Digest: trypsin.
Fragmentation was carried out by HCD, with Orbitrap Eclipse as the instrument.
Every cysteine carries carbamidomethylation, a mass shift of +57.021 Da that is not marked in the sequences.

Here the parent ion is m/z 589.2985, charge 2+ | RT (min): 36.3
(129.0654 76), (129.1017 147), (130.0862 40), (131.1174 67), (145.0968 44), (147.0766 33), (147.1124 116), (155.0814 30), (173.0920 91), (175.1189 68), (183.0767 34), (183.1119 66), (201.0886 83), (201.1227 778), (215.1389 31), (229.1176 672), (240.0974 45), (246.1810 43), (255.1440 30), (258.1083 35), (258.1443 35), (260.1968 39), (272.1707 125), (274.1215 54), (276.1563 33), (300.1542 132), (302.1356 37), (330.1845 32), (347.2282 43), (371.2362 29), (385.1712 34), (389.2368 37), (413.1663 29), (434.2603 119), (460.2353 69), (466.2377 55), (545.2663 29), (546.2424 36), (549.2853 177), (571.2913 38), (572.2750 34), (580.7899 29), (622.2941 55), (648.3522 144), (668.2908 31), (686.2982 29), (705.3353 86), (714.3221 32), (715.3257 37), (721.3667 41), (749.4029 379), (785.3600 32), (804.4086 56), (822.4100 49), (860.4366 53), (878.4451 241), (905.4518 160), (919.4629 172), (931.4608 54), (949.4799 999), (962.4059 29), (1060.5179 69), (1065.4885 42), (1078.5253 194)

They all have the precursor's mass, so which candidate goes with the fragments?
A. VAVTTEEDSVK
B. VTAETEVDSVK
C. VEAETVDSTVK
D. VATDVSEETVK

The answer is C, VEAETVDSTVK. A count of matched b and y ions gives 4 for A, 4 for B, 12 for C and 4 for D.

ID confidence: 99%
Labelled peaks:
129.1017 → y1-H2O
130.0862 → y1-NH3
147.1124 → y1
173.0920 → EA-CO internal
183.0767 → EA-H2O internal
201.0886 → EA internal
201.1227 → a2
229.1176 → b2
246.1810 → y2
300.1542 → b3
302.1356 → AET internal
347.2282 → y3
434.2603 → y4
466.2377 → y9-H2O++
549.2853 → y5
580.7899 → prec-NH3++
648.3522 → y6
749.4029 → y7
860.4366 → y8-H2O
878.4451 → y8
949.4799 → y9
1060.5179 → y10-H2O
1078.5253 → y10